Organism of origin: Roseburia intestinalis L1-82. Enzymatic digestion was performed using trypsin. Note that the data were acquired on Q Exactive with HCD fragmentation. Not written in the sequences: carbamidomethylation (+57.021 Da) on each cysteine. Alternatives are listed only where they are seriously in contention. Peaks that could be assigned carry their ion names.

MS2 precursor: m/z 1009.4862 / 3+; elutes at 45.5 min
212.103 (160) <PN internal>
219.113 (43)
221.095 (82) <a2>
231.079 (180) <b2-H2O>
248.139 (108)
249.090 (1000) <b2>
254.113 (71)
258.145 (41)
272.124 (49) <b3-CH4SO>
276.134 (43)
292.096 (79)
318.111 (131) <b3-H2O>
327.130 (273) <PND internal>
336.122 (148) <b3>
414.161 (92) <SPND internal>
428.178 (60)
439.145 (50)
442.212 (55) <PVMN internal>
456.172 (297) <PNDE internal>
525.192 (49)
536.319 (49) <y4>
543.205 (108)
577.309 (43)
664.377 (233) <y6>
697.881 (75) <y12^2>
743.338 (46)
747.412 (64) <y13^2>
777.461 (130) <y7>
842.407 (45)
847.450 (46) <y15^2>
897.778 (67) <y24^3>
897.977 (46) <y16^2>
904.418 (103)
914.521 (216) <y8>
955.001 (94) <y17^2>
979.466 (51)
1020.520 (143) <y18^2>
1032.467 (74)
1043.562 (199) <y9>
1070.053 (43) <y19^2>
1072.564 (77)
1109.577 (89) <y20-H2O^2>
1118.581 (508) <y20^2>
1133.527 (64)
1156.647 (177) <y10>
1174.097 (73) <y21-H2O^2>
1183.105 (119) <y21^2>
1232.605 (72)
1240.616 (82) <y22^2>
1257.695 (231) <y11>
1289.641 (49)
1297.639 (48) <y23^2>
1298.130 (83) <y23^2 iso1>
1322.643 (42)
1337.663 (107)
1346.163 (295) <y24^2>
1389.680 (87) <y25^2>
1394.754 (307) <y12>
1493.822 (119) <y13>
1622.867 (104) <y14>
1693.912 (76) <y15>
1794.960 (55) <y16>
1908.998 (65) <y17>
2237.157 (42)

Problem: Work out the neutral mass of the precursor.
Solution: 3025.437 Da = 3 × (m/z − 1.00728).

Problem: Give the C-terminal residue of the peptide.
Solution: The residue is arginine (R).

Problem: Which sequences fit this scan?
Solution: M(+15.99)TSPNDEPVMNTAEVHTIEHLGATFLR [99%]